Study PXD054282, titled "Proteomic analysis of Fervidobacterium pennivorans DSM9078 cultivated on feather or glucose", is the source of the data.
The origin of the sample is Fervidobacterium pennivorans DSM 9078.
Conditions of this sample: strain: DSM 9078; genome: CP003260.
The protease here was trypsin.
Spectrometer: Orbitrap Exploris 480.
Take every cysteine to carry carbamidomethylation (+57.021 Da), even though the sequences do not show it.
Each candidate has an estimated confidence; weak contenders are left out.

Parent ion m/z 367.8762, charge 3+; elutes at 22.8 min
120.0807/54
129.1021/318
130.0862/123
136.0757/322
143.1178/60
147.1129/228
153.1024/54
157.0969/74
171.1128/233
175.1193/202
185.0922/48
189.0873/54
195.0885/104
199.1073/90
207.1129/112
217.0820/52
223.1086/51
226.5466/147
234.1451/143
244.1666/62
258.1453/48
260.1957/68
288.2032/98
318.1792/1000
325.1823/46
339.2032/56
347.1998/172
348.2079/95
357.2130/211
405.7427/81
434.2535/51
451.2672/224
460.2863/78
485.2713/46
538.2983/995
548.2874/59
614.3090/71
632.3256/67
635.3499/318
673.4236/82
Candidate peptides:
#1 KEVIEENLK (probable, 90%)
Modifications: none
Calculated monoisotopic mass: 1100.6077 Da
Precursor mass error: -0.9 ppm
Cleavages seen: 5 of 8
Species: Fervidobacterium pennivorans
Neutral mass: 1100.607 Da
Assignments:
ion	m/z
y1-H2O	129.1021
y1-NH3	130.0862
y1	147.1129
b2	258.1453
y2	260.1957
b3-H2O	339.2032
b3	357.2130
y4-H2O	485.2713
y5-H2O	614.3090
y5	632.3256